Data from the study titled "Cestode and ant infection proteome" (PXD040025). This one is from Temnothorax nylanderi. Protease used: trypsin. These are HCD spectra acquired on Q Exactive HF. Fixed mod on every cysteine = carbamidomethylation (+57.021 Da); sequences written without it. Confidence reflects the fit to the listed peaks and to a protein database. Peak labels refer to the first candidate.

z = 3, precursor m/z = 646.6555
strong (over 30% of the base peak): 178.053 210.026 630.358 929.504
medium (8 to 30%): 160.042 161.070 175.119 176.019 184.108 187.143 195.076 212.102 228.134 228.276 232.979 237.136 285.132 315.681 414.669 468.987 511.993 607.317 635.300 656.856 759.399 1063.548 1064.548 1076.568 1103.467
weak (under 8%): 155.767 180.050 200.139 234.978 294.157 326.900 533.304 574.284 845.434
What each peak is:
* 630.358 = y6
* 929.504 = y9
* 1076.568 = y10
* 175.119 = y1
* 315.681 = y6(2+)
* 607.317 = y11(2+)
* 759.399 = y7
* 195.076 = b2-NH3
* 212.102 = b2
* 656.856 = y12(2+)
* 184.108 = a2
* 285.132 = int(HF)
* 237.136 = int(VH)
* 533.304 = y5
Proposed peptides:
  NPNNADVHFGLEPSASIR (near certain, 99%)
Modified residues: none
Calculated mass: 1936.9391 Da
Error: +2.9 ppm
Matched intensity: 43%
Neutral mass: 1936.945 Da